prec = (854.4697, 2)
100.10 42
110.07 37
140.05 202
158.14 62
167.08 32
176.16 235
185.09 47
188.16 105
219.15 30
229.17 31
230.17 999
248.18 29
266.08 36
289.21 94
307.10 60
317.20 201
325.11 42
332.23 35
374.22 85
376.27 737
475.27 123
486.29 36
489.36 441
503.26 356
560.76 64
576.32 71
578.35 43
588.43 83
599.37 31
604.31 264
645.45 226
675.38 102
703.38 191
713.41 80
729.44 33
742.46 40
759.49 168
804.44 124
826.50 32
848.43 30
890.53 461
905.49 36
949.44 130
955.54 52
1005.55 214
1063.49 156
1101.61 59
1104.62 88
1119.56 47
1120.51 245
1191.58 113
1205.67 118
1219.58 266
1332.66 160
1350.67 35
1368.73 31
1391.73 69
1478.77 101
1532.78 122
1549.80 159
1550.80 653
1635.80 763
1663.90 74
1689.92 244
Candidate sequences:
#1 [TMT6plex]-SGETVDMNGVLK[TMT6plex], almost certain
Modifications: a TMT 6/10/11-plex tag on the N-terminus and a TMT 6/10/11-plex tag on K12
Formula: C67[13C]8H128N16[15N]2O24S
Monoisotopic mass: 1706.9279 Da
Intensity explained: 62%
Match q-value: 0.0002
Protein's organism: Nematostella vectensis
Labelled peaks:
ion	m/z
whole tag	230.17
y1	376.27
y6	890.53
y2	489.36
b3	503.26
b10	1219.58
b4	604.31
b9	1120.51
y4	645.45
y7	1005.55
b1	317.20
b5	703.38
y5	759.49
b11	1332.66
b8	1063.49
b7	949.44
a3	475.27
y9	1205.67
a10	1191.58
a5	675.38
a1	289.21
y8	1104.62
b2	374.22
y3	588.43
a4	576.32
y11	1391.73
y5-NH3	742.46

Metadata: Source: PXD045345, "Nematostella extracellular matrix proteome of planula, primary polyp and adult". organism=Nematostella vectensis. Sample details: material: decellularized mesoglea (extracellular matrix). Protein digestion was performed with trypsin. Instrument | Q Exactive.